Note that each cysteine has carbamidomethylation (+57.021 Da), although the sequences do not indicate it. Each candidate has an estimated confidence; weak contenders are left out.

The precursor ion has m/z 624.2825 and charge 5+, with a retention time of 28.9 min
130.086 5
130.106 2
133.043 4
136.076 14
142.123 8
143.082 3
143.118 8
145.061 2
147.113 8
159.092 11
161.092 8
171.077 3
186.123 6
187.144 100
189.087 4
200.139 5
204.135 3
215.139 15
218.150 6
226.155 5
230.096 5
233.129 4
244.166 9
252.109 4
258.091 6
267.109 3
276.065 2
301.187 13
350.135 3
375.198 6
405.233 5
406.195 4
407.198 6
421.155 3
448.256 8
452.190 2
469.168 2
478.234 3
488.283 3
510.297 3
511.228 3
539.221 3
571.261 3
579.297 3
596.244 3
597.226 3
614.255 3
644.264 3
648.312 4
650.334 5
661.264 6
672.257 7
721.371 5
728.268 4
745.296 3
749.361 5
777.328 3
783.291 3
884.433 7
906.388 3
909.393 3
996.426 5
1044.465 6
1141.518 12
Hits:
1. TLTSGGHAEHEGKPYCNHPCYAAMFGPK, 90%
Modifications: only the fixed ones; Error: +2.2 ppm; Share of listed intensity explained: 65%; Protein: Cysteine rich protein 1 (CRIP1, A0A3Q2KSQ5); Location: 74-101; Protein's organism: Equus caballus; Measured neutral mass: 3116.376 Da; Order not shown by the fragments: T1-L2, T3-H18
Ions assigned: [(147.11, "y1"), (244.17, "y2"), (301.19, "y3"), (448.26, "y4"), (579.30, "y5"), (650.33, "y6"), (721.37, "y7"), (884.43, "y8"), (1044.47, "y9"), (1141.52, "y10"), (571.26, "y10²⁺"), (215.14, "b2"), (130.09, "y1-NH3"), (226.16, "y2-H2O"), (187.14, "a2"), (143.08, "int AA"), (145.06, "int SG"), (161.09, "int TS-CO"), (171.08, "int TS-H2O"), (186.12, "int GK"), (189.09, "int TS"), (230.10, "int PC-CO"), (252.11, "int NH"), (258.09, "int PC"), (267.11, "int EH"), (421.16, "int PYC"), (672.26, "int PYCNH"), (133.04, "C(cam) immonium"), (136.08, "Y immonium")]

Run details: The sample under study is from Equus caballus. Experimental condition: material: synovial fluid; health: osteoarthritis; extract: ProteoMiner low-abundance protein enrichment, on-bead tryptic digest. enzyme=trypsin. Acquisition instrument: Q Exactive.